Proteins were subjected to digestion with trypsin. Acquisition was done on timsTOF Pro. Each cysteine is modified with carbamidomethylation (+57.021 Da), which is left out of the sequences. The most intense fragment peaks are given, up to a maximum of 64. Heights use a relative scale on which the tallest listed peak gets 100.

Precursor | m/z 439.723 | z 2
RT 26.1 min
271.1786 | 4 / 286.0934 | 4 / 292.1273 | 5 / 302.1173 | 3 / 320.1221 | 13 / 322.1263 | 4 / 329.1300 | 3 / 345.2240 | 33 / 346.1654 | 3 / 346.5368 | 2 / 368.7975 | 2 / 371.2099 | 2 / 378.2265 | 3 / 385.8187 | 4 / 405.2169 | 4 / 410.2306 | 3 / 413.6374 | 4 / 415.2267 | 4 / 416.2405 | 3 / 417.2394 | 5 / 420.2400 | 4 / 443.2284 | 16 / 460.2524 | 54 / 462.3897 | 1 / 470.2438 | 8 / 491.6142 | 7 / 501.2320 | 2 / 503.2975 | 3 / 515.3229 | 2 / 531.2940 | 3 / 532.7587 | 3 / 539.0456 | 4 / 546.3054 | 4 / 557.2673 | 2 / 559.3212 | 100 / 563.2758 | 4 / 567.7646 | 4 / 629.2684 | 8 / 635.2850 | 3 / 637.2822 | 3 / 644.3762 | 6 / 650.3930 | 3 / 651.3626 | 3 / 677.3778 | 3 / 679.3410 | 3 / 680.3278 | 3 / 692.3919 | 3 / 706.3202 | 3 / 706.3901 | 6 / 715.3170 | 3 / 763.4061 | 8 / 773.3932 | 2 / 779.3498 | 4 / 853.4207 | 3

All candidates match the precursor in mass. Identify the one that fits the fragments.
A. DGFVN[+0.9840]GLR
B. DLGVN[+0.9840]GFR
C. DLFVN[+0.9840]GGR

Option A: DGFVN[+0.9840]GLR. Matching b and y ions: 6 for A, 2 for B and 1 for C.

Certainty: 0.99
Fragment annotation:
m/z 345.2240: y3
m/z 460.2524: y4
m/z 559.3212: y5
m/z 706.3901: y6
m/z 763.4061: y7
m/z 320.1221: b3
m/z 271.1786: y2-NH3
m/z 443.2284: y4-NH3
m/z 302.1173: b3-H2O
m/z 292.1273: a3